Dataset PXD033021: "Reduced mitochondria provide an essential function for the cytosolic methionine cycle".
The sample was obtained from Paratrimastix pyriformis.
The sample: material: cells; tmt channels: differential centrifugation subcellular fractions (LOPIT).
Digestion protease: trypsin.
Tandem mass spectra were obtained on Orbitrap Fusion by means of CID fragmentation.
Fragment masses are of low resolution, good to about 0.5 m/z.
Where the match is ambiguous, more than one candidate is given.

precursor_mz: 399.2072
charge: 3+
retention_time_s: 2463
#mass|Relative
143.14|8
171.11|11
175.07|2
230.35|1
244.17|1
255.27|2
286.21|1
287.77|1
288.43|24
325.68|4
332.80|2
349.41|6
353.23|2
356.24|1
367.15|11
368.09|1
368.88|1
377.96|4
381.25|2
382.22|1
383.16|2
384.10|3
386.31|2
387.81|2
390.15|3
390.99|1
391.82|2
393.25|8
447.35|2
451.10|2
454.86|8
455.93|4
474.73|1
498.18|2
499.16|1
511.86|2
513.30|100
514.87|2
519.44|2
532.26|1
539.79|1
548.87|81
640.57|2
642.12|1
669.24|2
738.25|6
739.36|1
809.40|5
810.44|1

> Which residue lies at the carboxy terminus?
It is arginine (R).

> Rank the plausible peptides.
VADQIHEDLR, 99%

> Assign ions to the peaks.
143.14 (a2+), 171.11 (b2+), 255.27 (b5-H2O++), 288.43 (y2+), 332.80 (b6++), 391.82 (y6++), 393.25 (precursor-H2O+++), 454.86 (b8++), 513.30 (y8++), 548.87 (y9++)

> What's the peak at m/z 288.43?
The annotation at m/z 288.43 is y2+, which stands for the last 2 residues (LR), charge 1+.

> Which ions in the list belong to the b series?
b2, b6 and b8.